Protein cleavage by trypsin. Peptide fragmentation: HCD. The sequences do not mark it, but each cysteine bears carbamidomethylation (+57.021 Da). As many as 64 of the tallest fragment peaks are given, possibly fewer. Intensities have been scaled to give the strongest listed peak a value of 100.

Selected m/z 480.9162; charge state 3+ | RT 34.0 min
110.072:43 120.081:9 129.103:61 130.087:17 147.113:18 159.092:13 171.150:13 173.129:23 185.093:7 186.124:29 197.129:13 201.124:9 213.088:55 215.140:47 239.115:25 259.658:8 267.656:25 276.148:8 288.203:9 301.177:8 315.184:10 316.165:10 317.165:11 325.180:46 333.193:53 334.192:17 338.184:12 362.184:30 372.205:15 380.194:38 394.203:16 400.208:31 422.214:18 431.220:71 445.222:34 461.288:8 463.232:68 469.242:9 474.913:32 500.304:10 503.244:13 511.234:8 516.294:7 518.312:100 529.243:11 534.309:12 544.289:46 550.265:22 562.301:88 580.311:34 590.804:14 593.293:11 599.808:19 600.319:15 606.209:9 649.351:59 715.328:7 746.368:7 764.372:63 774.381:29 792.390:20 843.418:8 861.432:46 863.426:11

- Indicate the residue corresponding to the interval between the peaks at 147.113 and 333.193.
  Difference 186.080, in line with tryptophan (W) (residue mass 186.079).

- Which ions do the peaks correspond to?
  147.113  y1
333.193  y2
461.288  y3
518.312  y4
259.658  y4++
649.351  y5
325.180  y5++
764.372  y6
861.432  y7
431.220  y7++
599.808  y10++
400.208  y10+++
380.194  b3
580.311  b5
792.390  b7
129.103  y1-H2O
130.087  y1-NH3
315.184  y2-H2O
316.165  y2-NH3
746.368  y6-H2O
843.418  y7-H2O
422.214  y7-H2O++
590.804  y10-H2O++
362.184  b3-H2O
463.232  b4-H2O
562.301  b5-H2O
774.381  b7-H2O
215.140  a2
474.913  precursor-H2O+++
173.129  internal TV-CO
185.093  internal PD-CO
186.124  internal GK
197.129  internal VP
201.124  internal TV
213.088  internal PD
239.115  internal HT
317.165  internal MGK
338.184  internal HTV
372.205  internal GKW
503.244  internal MGKW
529.243  internal PDMGK
715.328  internal PDMGKW
110.072  imm(H)
159.092  imm(W)

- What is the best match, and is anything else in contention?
  EIHTVPDMGKWK
Certainty: secure